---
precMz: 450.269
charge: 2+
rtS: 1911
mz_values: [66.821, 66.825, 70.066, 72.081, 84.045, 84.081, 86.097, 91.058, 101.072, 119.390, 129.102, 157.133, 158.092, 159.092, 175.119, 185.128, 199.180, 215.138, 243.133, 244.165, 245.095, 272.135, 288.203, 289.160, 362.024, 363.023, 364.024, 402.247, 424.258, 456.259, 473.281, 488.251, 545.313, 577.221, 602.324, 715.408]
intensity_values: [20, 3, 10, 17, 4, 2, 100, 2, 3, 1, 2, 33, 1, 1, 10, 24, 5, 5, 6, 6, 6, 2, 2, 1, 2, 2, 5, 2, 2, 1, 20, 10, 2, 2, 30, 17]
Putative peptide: ALIEALNR
Match probability: 0.99
Competing matches: none
Modified residues: none | Molecular formula: C39H70N12O12 | Calculated monoisotopic mass: 898.5236 Da | Share of listed intensity explained: 71% | Backbone bonds with an ion: 6 of 7 | Organism: Caulobacter vibrioides | Precursor neutral mass: 898.523 Da
Fragment matches: 86.097 imm(L/I), 157.133 a2+, 602.324 y5+, 185.128 b2+, 473.281 y4+, 715.408 y6+, 175.119 y1+, 243.133 int IE, 215.138 int IE-CO, 84.045 imm(E-H2O), 402.247 y3+, 272.135 y2-NH3+, 289.160 y2+, 456.259 y4-NH3+, 158.092 y1-NH3+

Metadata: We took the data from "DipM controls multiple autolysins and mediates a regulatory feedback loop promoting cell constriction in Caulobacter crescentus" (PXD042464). The sample was taken from Caulobacter vibrioides. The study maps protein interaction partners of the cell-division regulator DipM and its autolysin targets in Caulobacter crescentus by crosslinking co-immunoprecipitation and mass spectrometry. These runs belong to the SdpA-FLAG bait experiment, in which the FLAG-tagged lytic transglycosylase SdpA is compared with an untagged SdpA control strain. Conditions of this sample: strain: NA1000 derivative; material: cells; extract: anti-FLAG co-immunoprecipitation after formaldehyde crosslinking. The digesting enzyme was trypsin. Recorded with HCD fragmentation (instrument: Q Exactive Plus).